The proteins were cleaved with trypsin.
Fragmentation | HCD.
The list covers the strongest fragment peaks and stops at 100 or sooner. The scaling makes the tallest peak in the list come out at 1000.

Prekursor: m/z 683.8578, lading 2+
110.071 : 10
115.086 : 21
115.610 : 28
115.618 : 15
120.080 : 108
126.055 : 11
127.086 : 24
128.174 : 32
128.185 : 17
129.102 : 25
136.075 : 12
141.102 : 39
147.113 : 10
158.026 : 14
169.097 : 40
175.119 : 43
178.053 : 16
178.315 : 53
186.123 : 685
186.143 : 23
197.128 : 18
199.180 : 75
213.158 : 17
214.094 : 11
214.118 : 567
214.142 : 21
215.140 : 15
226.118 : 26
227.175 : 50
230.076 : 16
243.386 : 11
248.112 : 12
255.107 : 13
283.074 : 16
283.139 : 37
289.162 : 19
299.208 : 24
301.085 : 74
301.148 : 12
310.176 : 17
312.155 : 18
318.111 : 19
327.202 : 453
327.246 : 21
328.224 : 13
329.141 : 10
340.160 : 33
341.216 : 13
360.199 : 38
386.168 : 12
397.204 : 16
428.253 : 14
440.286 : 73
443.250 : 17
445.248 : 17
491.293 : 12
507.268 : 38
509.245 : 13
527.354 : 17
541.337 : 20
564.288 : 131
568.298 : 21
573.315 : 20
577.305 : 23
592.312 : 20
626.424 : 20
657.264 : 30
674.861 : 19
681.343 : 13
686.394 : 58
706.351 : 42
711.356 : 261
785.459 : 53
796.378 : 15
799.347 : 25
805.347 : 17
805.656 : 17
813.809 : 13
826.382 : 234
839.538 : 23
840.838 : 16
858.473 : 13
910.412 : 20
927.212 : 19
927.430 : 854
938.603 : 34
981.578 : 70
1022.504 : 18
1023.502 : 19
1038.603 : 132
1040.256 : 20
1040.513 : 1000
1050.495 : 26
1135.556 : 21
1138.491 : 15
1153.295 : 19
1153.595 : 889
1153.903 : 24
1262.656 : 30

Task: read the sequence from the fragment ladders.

A neutral mass of 1365.701 Da follows from the precursor at m/z 683.8578 with charge 2+.

y fragments, read from the C-terminus, starting with one water and one proton (19.018):
y1 175.119: +156.101 = R
y2 289.162: +114.043 = N
y3 360.199: +71.037 = A
y4 507.268: +147.069 = F
y5 564.288: +57.020 = G
y6 711.356: +147.068 = F
y7 826.382: +115.026 = D
y8 927.430: +101.048 = T
y9 1040.513: +113.083 = L/I
y10 1153.595: +113.082 = L/I
Going from the last y ion to the whole peptide (MH+): 213.11 = a gap that may be G + R, or N + V (this step gives no order)

Starting from a proton (1.007), the b series reads from the N-terminus:
b2 214.118: +213.111 = a gap that may be G + R, or N + V (this step gives no order)
b3 327.202: +113.084 = L/I
b4 440.286: +113.084 = L/I
b5 541.337: +101.051 = T

These steps get as far as [213.111 Da]LLTDFGFANR, leaving the gaps open. Leu and Ile weigh the same, so both are written L.

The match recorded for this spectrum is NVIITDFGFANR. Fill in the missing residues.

NV accounts for the 213.111 gap (calc. 213.111).
Total: 1365.704 Da calculated, 1365.701 Da from the precursor.

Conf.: near certain, 99%
Assignments: 120.080 imm(F), 175.119 y1, 186.123 a2, 197.128 internal-IT-H2O, 199.180 internal-II-CO, 213.158 internal-VI, 214.118 b2, 215.140 internal-IT, 227.175 internal-II, 289.162 y2, 299.208 a3, 310.176 b3-NH3, 327.202 b3, 328.224 internal-IIT, 360.199 y3, 440.286 b4, 443.250 internal-IITD, 507.268 y4, 541.337 b5, 564.288 y5, 568.298 y10-H2O 2+, 577.305 y10 2+, 711.356 y6, 826.382 y7, 910.412 y8-NH3, 927.430 y8, 1022.504 y9-H2O, 1023.502 y9-H2O isotope, 1040.513 y9, 1153.595 y10